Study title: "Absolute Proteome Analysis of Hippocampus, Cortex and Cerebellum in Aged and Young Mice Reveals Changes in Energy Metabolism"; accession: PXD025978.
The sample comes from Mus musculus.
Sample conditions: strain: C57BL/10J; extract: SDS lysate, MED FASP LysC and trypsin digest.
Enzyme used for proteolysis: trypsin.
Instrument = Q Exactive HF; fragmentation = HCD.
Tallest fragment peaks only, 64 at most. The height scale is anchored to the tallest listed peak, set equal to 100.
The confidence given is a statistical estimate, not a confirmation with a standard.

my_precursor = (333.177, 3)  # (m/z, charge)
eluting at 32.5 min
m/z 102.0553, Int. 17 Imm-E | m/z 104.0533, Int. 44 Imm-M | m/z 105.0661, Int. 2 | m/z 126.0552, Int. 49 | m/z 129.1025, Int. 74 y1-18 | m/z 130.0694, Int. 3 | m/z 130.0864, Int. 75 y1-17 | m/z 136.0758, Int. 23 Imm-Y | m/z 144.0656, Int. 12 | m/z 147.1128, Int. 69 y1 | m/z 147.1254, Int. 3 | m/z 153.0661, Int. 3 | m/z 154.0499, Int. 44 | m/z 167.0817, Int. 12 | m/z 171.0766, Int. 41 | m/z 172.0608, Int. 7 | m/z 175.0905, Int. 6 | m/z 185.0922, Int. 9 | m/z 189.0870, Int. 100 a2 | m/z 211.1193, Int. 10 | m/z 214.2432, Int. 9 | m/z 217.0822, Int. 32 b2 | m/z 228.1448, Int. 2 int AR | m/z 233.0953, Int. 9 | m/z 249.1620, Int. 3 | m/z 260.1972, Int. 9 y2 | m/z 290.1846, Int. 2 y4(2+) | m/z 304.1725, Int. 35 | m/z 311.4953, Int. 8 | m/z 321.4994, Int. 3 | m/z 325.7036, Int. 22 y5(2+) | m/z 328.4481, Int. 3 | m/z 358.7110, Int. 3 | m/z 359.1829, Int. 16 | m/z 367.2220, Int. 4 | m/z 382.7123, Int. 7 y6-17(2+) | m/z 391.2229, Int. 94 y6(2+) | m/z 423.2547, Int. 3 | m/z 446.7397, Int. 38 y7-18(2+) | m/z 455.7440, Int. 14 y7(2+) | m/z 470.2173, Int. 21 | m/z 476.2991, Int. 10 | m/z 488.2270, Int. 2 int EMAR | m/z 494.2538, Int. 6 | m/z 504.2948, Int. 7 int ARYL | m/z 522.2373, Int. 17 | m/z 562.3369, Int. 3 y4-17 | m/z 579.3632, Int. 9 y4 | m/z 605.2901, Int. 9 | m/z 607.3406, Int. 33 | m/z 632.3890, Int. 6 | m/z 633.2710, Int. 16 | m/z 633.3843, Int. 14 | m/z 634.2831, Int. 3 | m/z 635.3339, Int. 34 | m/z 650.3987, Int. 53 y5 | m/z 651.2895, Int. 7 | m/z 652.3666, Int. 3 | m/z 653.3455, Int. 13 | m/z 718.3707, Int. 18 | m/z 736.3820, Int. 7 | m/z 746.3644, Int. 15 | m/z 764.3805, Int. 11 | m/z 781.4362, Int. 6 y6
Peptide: SEMARYLK, high
Modified residues: none
Formula: C43H72N12O13S
Share of listed intensity explained: 57%
Cleavages seen: 6 of 7
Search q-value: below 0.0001
Protein: Neurofilament light polypeptide (Nefl, P08551)
Location: 364-371
Organism: Mus musculus
Order not shown by the fragments: R5-Y6